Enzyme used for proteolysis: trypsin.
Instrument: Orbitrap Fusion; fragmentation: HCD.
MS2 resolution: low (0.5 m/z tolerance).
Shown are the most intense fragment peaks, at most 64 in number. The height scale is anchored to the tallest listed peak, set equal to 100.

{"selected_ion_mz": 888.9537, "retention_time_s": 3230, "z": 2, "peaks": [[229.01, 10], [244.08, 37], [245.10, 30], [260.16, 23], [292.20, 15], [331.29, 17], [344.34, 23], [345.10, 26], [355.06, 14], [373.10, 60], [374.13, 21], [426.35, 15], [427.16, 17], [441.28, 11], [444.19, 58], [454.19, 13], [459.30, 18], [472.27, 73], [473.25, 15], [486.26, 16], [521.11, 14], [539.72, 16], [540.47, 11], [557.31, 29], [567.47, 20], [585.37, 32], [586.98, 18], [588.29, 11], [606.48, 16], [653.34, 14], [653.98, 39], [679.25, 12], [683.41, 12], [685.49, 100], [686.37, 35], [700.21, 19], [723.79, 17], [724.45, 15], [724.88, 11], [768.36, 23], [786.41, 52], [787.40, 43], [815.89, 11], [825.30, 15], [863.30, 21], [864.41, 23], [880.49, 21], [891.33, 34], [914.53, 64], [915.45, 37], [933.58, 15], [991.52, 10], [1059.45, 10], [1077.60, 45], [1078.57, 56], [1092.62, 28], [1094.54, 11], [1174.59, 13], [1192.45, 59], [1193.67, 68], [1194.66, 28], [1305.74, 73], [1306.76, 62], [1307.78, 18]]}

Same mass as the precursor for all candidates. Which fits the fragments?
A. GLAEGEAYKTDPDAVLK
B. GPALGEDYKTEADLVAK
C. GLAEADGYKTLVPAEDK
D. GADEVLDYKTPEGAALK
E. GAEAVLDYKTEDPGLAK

Choose D, GADEVLDYKTPEGAALK. b and y ions that find a matching peak: 4 for A, 1 for B, 3 for C, 23 for D and 5 for E.

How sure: 99%
Explained peaks: b3+ = 244.08, y2+ = 260.16, y3+ = 331.29, a4+ = 345.10, b4-H2O+ = 355.06, b4+ = 373.10, b4+ 13C = 374.13, y5-H2O+ = 441.28, a5+ = 444.19, b5-H2O+ = 454.19, y5+ = 459.30, b5+ = 472.27, b5+ 13C = 473.25, a6+ = 557.31, b6+ = 585.37, y6+ = 588.29, y12++ = 653.34, y7+ = 685.49, y7+ 13C = 686.37, b7+ = 700.21, y8+ = 786.41, b16++ or y15-H2O++ = 815.89, b8+ = 863.30, y9+ = 914.53, y9+ 13C = 915.45, b9+ = 991.52, y10+ = 1077.60, b10+ = 1092.62, y11-H2O+ = 1174.59, y11+ = 1192.45, y12+ = 1305.74, y12+ 13C = 1306.76